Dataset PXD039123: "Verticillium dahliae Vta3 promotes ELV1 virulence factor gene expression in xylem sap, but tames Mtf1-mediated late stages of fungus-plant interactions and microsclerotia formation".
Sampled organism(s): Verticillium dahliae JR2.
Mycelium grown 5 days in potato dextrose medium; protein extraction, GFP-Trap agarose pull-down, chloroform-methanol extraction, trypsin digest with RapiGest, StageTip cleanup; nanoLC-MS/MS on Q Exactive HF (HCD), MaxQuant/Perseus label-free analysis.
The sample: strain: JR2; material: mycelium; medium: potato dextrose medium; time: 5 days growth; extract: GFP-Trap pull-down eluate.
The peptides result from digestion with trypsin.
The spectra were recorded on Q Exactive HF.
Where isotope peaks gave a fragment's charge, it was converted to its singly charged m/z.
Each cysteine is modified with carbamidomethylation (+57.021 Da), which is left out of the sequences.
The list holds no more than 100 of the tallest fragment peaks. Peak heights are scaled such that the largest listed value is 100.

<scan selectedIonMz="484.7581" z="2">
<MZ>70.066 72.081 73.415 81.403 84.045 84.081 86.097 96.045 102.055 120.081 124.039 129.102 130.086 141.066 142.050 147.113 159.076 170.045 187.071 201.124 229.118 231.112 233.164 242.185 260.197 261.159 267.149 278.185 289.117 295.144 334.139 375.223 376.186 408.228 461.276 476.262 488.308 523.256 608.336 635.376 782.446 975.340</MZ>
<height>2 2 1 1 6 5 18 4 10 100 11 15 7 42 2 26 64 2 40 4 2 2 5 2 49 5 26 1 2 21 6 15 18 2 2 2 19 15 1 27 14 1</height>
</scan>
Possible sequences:
* GEFFIDIK - 99%
Formula: C47H69N9O13; Precursor mass error: +0.2 ppm; Share of listed intensity explained: 87%; Bond coverage: 6 of 7; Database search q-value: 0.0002; Precursor neutral mass: 967.502 Da; Order not fixed by the main ion series: G1-E2
Identified fragments: Imm-E-H2O = 84.045; Imm-K-NH3 = 84.081; Imm-L/I = 86.097; Imm-E = 102.055; Imm-F = 120.081; y1-H2O+ = 129.102; y1-NH3+ = 130.086; y1+ = 147.113; a2+ = 159.076; b2+ = 187.071; internal-ID-CO = 201.124; internal-ID = 229.118; internal-FI-CO = 233.164; y2-H2O+ = 242.185; y2+ = 260.197; internal-FI = 261.159; internal-FF-CO = 267.149; internal-FF = 295.144; b3+ = 334.139; y3+ = 375.223; internal-FID = 376.186; internal-FFI = 408.228; y4+ = 488.308; internal-FFID = 523.256; y5+ = 635.376; y6+ = 782.446